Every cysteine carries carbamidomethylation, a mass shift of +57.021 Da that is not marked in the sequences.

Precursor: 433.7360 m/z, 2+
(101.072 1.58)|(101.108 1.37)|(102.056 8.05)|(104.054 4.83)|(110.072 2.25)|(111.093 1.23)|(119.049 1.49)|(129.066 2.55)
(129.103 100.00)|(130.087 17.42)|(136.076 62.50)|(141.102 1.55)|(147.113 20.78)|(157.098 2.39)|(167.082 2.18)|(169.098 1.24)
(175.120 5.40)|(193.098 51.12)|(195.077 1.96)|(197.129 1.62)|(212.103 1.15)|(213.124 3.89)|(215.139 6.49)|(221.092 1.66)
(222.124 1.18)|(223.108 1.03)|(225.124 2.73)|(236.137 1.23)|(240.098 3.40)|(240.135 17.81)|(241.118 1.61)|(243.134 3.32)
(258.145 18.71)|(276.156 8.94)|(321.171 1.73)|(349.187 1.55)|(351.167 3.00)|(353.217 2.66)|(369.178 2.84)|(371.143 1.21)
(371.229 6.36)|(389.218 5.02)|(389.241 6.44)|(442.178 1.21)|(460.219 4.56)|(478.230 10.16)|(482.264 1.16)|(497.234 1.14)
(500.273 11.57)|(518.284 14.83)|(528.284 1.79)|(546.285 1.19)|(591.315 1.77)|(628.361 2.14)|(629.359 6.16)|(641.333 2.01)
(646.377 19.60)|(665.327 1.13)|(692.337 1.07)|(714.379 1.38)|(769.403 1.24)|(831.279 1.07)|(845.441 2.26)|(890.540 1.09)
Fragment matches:
- 147.113: y1 +K
- 276.156: y2 +E
- 389.241: y3 +I
- 518.284: y4 +E
- 646.377: y5 +K
- 221.092: b2 +GY
- 349.187: b3 +K
- 478.230: b4 +E
- 591.315: b5 +I
- 129.103: y1-H2O
- 130.087: y1-NH3
- 258.145: y2-H2O
- 371.229: y3-H2O
- 500.273: y4-H2O
- 460.219: b4-H2O
- 193.098: a2
- 215.139: internal EI-CO
- 225.124: internal EI-H2O
- 243.134: internal EI
- 101.108: imm(K)
- 102.056: imm(E)
- 136.076: imm(Y)
Plausible peptides:
- GYKEIEK (near certain, 99%)
Modified residues: none | Matched intensity: 79% | Source protein: Alcohol dehydrogenase iron-type/glycerol dehydrogenase GldA domain-containing protein (HMPREF9195_01866, A0AA87NKV4) | Residues: 213-219

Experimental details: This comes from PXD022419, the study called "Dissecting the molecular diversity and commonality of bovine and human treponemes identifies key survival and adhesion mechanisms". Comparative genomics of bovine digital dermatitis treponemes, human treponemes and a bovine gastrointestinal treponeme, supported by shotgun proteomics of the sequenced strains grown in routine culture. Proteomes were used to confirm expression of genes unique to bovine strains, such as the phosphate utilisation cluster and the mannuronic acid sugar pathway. Sample conditions: material: cell pellet. Digest: trypsin. Spectra from Q Exactive.